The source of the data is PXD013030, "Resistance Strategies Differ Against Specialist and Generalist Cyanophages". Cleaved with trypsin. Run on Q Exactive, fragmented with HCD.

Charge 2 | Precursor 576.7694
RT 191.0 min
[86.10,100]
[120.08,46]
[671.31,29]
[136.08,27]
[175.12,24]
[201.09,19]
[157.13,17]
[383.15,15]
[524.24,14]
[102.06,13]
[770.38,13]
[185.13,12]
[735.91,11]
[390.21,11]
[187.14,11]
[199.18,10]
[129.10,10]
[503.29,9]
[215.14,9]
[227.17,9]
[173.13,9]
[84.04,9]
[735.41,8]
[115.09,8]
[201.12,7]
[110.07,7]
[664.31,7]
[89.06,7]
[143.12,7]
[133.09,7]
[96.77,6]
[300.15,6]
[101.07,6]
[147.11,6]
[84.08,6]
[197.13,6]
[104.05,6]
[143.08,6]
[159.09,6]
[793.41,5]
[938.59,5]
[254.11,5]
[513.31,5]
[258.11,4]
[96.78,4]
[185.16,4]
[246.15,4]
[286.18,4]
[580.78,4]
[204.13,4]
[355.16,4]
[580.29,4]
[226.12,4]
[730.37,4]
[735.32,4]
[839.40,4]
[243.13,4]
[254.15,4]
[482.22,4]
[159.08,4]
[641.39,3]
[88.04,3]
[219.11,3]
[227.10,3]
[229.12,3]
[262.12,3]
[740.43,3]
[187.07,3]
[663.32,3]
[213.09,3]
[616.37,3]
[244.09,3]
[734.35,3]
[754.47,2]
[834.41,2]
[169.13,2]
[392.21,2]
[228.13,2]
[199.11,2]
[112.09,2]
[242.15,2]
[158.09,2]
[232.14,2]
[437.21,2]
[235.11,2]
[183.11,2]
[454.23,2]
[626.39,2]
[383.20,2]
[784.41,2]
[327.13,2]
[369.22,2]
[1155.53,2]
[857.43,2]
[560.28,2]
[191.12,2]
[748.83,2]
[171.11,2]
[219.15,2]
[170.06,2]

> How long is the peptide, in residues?
Residues: 10.

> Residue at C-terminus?
Arginine, symbol R.

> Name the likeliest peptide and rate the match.
(pyro)-QAAEVFSFDR
Assignment confidence: confident

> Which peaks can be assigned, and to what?
a1	84.04
D immonium	88.04
Q immonium	101.07
E immonium	102.06
R-NH3 immonium	112.09
F immonium	120.08
y1-NH3	158.09
y1	175.12
a3	226.12
b3	254.11
int AEV	300.15
a4	355.16
b4	383.15
y3	437.21
a5	454.23
b5	482.22
y4	524.24
y5	671.31
y6	770.38

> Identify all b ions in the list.
b3, b4 and b5.

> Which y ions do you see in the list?
y1, y3, y4, y5 and y6.